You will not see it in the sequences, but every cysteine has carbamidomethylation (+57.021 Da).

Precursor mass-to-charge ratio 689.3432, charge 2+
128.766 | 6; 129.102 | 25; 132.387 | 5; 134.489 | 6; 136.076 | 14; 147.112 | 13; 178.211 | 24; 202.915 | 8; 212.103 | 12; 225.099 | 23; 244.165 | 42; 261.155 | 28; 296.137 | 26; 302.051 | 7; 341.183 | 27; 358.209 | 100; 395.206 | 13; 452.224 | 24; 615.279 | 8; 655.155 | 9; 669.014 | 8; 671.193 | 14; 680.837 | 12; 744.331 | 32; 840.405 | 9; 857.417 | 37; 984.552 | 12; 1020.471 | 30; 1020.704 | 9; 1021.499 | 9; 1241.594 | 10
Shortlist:
* HSQVYELYPNK [99%]
Formula: C63H92N16O19 | Calculated mass: 1376.6725 Da | Mass error: -0.4 ppm | Matched intensity: 64% | Bonds covered: 8 of 10 | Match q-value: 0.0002 | Observed mass: 1376.672 Da | Residues whose order the peaks leave open: H1-S2, Q3-V4
Explained peaks: 129.102 = y1-H2O, 136.076 = immonium Y, 147.112 = y1, 212.103 = internal PN, 225.099 = b2, 261.155 = y2, 341.183 = y3-NH3, 358.209 = y3, 452.224 = b4, 615.279 = b5, 680.837 = parent-NH3 2+, 744.331 = b6, 857.417 = b7, 1020.471 = b8

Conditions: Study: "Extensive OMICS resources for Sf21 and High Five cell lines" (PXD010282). The study covers Spodoptera frugiperda and Trichoplusia ni. Conditions of this sample: strain: High Five; material: cells; extract: tryptic peptides, high pH reversed-phase prefractionated; method: MaxQuant Andromeda peak list, HCD FTMS. For digestion, trypsin was used. Processing: isotope clusters collapsed and converted to charge 1; other peaks left as measured.